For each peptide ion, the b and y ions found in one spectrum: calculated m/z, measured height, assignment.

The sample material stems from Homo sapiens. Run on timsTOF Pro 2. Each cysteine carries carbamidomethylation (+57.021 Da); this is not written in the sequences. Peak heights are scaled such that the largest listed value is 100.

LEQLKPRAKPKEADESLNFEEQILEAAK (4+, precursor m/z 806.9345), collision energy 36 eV
218.150 / 36 = y2
289.187 / 46 = y3
322.703 / 3 = y6++
418.230 / 41 = y4
451.253 / 33 = y8++
531.314 / 100 = y5
589.309 / 5 = y10++
644.398 / 37 = y6
645.406 / 25 = b11++
646.330 / 53 = y11++
745.446 / 39 = b13++
772.456 / 38 = y7
802.960 / 26 = b14++
867.481 / 36 = b15++
901.499 / 48 = y8
910.997 / 25 = b16++
967.539 / 42 = b17++
1024.560 / 24 = b18++
1030.542 / 44 = y9
1064.657 / 22 = b9
1162.616 / 36 = b20++
1177.610 / 10 = y10
1227.137 / 37 = b21++
1291.653 / 22 = y11
1347.708 / 22 = b23++
1491.769 / 11 = y13

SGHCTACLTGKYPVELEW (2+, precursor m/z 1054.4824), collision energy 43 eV
576.266 / 79 = y4
614.235 / 23 = b6
772.388 / 63 = y6
774.266 / 51 = b7
887.350 / 36 = b8
988.398 / 55 = b9
1063.546 / 29 = y8
1120.567 / 100 = y9
1336.577 / 35 = b12

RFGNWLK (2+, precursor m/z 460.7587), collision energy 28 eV
260.197 / 13 = y2
361.198 / 51 = b3
446.276 / 13 = y3
475.241 / 100 = b4
617.341 / 46 = y5
661.320 / 82 = b5
764.409 / 23 = y6
774.405 / 51 = b6

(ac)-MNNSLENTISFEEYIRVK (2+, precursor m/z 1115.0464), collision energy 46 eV
402.282 / 48 = y3
602.260 / 65 = b5
678.430 / 73 = y5
731.303 / 9 = b6
807.472 / 40 = y6
936.515 / 63 = y7
946.393 / 55 = b8
1170.615 / 40 = y9
1283.699 / 100 = y10
1498.790 / 45 = y12

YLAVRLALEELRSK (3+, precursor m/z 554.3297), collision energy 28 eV
277.155 / 24 = b2
348.192 / 13 = b3
358.726 / 19 = b6++
381.211 / 27 = y6++
390.246 / 16 = y3
394.245 / 21 = b7++
450.787 / 18 = b8++
473.272 / 33 = y8++
503.330 / 12 = y4
603.361 / 13 = b5
607.864 / 23 = y10++
632.373 / 14 = y5
657.399 / 24 = y11++
692.917 / 100 = y12++
749.459 / 49 = y13++
757.938 / 23 = b13++
761.415 / 17 = y6
787.482 / 14 = b7
874.499 / 7 = y7
900.567 / 10 = b8
945.536 / 13 = y8
1029.609 / 15 = b9
1058.620 / 14 = y9
1158.652 / 15 = b10